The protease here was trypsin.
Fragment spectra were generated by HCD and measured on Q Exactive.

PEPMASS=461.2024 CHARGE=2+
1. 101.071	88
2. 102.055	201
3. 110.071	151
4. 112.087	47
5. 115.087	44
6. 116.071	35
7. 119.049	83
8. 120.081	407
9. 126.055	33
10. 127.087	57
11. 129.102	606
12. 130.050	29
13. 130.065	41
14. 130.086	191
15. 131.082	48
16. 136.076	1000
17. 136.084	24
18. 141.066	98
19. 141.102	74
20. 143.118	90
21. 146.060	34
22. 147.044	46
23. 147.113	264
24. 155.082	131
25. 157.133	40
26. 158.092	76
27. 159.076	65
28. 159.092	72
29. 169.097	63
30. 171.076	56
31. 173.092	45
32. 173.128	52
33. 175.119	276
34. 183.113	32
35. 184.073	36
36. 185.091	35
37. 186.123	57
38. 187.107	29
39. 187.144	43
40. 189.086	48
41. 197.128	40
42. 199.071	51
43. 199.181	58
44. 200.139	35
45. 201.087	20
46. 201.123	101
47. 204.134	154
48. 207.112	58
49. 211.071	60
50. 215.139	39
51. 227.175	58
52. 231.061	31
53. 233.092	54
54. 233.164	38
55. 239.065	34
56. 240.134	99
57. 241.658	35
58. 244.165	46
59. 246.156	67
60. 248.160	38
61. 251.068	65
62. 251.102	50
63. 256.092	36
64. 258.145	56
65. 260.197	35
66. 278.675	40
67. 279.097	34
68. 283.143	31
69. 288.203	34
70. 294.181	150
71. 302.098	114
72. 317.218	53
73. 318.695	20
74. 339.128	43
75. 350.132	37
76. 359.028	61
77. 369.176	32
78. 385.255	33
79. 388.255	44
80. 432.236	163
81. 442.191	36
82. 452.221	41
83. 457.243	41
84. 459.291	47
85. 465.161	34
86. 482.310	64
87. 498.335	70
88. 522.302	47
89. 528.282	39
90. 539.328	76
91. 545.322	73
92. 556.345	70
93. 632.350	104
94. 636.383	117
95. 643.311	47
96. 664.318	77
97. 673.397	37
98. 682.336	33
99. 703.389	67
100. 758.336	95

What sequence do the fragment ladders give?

The precursor, m/z 461.2024 with charge state 2+, has neutral mass 920.390 Da.

y series (read from the C-terminus; start 19.018, water plus a proton):
y1 147.113: +128.095 = K
y2 294.181: +147.068 = F
y3 457.243: +163.062 = Y
y4 528.282: +71.039 = A
y5 643.311: +115.029 = D
y6 758.336: +115.025 = D
From the end of the y ladder to the whole peptide (MH+): 163.06 = Y

Stepping through the b ions from the N-terminus, beginning from a proton (1.007):
b2 279.097: +278.090 = a gap that fits D + Y, or F + M, or M + M(+15.99) (order open)
b? 465.161: +186.064 = a gap that fits W, or A + D, or E + G (order open)
End of the b ladder to MH+ - H2O: 438.23 = a stretch of undetermined residues

Record: peptide YDDAYFK, matched; mass 920.392 Da, calculated.

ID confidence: 0.99
Assigned peaks: 136.076 -> Imm-Y | 129.102 -> y1-H2O+ | 120.081 -> Imm-F | 147.113 -> y1+ | 130.086 -> y1-NH3+ | 294.181 -> y2+ | 302.098 -> internal DDA | 758.336 -> y6+ | 251.102 -> a2+ | 643.311 -> y5+ | 457.243 -> y3+ | 528.282 -> y4+ | 350.132 -> internal DAY | 279.097 -> b2+ | 465.161 -> b4+